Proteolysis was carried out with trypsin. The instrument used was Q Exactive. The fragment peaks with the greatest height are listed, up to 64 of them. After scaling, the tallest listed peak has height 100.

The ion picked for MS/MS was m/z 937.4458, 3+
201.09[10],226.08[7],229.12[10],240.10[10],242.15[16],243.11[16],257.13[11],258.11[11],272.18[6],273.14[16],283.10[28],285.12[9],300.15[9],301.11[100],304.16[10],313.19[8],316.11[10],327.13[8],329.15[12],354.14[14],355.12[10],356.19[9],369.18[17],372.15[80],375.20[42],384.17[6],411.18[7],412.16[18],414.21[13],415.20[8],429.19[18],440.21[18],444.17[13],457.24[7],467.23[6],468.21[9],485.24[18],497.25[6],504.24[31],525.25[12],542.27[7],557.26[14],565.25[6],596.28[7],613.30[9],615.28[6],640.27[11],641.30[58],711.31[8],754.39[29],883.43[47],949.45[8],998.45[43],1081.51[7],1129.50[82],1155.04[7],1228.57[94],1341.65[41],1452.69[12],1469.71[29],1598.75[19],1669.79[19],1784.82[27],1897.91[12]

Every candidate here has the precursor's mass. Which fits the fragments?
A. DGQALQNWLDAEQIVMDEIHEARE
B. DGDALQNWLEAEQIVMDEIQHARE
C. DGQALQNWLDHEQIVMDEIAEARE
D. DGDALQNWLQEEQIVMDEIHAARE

A, DGQALQNWLDAEQIVMDEIHEARE.

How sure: very high
Peak annotations: internal AE (201.09) | internal LD (229.12) | internal EQ-H2O (240.10) | internal LQ (242.15) | internal QN (243.11) | internal GQA (257.13) | internal EQ (258.11) | b3-H2O (283.10) | internal LDA (300.15) | b3 (301.11) | y2 (304.16) | internal QAL (313.19) | internal DAE (316.11) | internal AEQ (329.15) | b4-H2O (354.14) | b4-NH3 (355.12) | internal LQN (356.19) | b4 (372.15) | y3 (375.20) | internal NWL (414.21) | internal WLD (415.20) | internal QNW (429.19) | internal DAEQ (444.17) | a5 (457.24) | b5-H2O (467.23) | b5-NH3 (468.21) | b5 (485.24) | y4 (504.24) | internal LQNW (542.27) | y9(2+) (565.25) | b6 (613.30) | y5 (641.30) | y6 (754.39) | y7 (883.43) | y16(2+) (949.45) | y8 (998.45) | y9 (1129.50) | y19-NH3(2+) (1155.04) | y10 (1228.57) | y11 (1341.65) | y12-NH3 (1452.69) | y12 (1469.71) | y13 (1598.75) | y14 (1669.79) | y15 (1784.82) | y16 (1897.91)